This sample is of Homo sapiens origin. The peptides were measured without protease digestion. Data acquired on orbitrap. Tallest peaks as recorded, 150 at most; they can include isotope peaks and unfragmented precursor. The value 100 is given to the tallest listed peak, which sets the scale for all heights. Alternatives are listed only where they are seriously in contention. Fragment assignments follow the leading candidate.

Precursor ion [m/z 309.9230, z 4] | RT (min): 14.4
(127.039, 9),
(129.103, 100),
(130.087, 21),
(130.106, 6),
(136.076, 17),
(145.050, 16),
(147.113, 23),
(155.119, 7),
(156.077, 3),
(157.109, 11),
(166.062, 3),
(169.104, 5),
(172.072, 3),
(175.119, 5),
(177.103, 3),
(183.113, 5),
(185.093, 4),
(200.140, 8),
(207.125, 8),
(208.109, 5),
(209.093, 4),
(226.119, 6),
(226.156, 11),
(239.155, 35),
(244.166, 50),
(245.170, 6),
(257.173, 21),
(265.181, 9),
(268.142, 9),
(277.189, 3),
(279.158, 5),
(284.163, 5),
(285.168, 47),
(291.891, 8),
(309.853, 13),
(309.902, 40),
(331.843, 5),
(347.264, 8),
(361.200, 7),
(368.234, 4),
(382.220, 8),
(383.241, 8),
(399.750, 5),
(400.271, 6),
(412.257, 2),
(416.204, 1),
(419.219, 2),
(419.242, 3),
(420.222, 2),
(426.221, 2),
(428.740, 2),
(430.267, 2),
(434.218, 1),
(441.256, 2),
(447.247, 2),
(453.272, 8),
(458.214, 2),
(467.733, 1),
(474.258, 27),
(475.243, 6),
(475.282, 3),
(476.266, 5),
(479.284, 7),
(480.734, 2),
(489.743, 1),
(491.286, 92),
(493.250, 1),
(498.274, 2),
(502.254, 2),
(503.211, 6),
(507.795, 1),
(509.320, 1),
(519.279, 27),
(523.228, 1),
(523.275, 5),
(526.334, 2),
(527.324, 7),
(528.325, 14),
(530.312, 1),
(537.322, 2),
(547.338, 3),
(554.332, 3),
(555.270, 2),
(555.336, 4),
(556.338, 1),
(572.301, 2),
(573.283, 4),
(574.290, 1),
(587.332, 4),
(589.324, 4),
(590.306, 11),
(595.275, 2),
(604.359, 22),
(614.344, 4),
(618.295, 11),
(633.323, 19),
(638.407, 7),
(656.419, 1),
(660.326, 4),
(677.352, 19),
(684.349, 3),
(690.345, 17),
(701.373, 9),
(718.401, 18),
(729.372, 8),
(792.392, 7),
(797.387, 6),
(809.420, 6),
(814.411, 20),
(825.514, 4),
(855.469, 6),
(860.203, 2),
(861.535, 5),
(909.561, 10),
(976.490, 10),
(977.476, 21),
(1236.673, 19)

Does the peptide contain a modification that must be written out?
No modifications to list.

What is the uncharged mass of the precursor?
The expression (m/z − 1.00728) × 4 evaluates to 1235.663 Da.

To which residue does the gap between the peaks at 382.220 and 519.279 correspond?
Subtraction gives 137.059, which matches the residue mass of histidine (H) (137.059).

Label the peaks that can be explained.
y1 at 147.113 | y2 at 244.166 | y3 at 400.271 | y4 at 547.338 | y5 at 604.359 | y6 at 718.401 | y7 at 855.469 | b2 at 285.168 | b3 at 382.220 | b4 at 519.279 | b5 at 633.323 | b6 at 690.345 | b8+++ at 331.843 | y1-H2O at 129.103 | y1-NH3 at 130.087 | y2-H2O at 226.156 | y3-NH3 at 383.241 | y4-NH3 at 530.312 | y5-NH3 at 587.332 | y6-NH3 at 701.373 | b2-NH3 at 268.142 | b4-NH3 at 502.254 | b8-NH3 at 976.490 | a2 at 257.173 | a4 at 491.286 | precursor at 1236.673 | int GFR at 361.200 | int NGFR at 475.243 | y1-H2O isotope at 130.106 | y2 isotope at 245.170

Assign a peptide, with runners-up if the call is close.
RQPHNGFRPK [0.99]